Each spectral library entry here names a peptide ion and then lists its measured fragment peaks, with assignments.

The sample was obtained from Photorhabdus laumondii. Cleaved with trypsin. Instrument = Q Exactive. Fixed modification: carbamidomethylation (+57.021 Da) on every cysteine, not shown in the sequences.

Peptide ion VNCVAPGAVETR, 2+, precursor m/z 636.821
1065.443[35]
1059.527[138] (y10)
1054.502[79]
1043.430[61]
1025.413[93]
1011.442[52]
1009.420[33]
967.372[92]
959.504[42]
904.391[40]
899.496[211] (y9)
891.437[96]
848.376[108]
804.309[54]
800.427[641] (y8)
790.389[115]
733.352[105]
729.390[999] (y7)
689.284[43]
646.317[37]
632.336[62] (y6)
531.290[86]
487.226[35]
473.221[40] (b4)
460.253[33]
457.203[37]
445.184[92] (int. NCVA)
416.188[61]
382.209[91]
374.150[373] (b3)
365.196[68] (y7(2+))
357.122[48] (b3-17)
347.167[100]
346.156[47] (a3)
337.187[61]
331.144[98] (int. CVA)
283.140[206]
279.098[33]
276.167[85] (y2)
275.080[83]
260.107[117]
248.124[32]
232.113[100]
231.145[40]
231.098[455]
230.113[58]
218.060[135]
214.119[156] (b2)
203.103[594]
201.033[37]
197.092[43] (b2-17)
186.063[59]
185.092[70]
175.119[164] (y1)
168.066[81]
158.068[53]
140.071[89]
136.076[208]
133.043[136] (immonium C(cam))
132.077[35]
129.103[55]
102.056[48] (immonium E)
101.072[44]
100.088[88]
Estimated confidence: 0.99

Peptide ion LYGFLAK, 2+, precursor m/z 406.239
698.388[144] (y6)
582.311[14]
552.281[12]
535.325[249] (y5)
524.288[12]
481.245[15] (b4)
478.303[18] (y4)
453.251[16] (a4)
389.218[32] (int. GFLA)
368.161[65] (int. YGF)
331.234[66] (y3)
318.182[118] (int. GFL)
277.155[40] (b2)
273.160[11]
249.160[342] (a2)
221.092[13] (int. YG)
218.150[156] (y2)
205.098[49] (int. GF)
201.124[32] (y2-17)
200.140[28] (y2-18)
177.103[17] (int. GF-28)
159.092[10]
148.061[14]
147.113[83] (y1)
136.076[475] (immonium Y)
130.087[28] (y1-17)
129.103[62] (y1-18)
120.081[89] (immonium F)
110.072[10]
104.053[14]
102.055[15]
86.097[999] (immonium L/I)
84.082[32] (immonium K-17)
84.045[10]
72.082[24]
70.066[14]
Estimated confidence: 0.99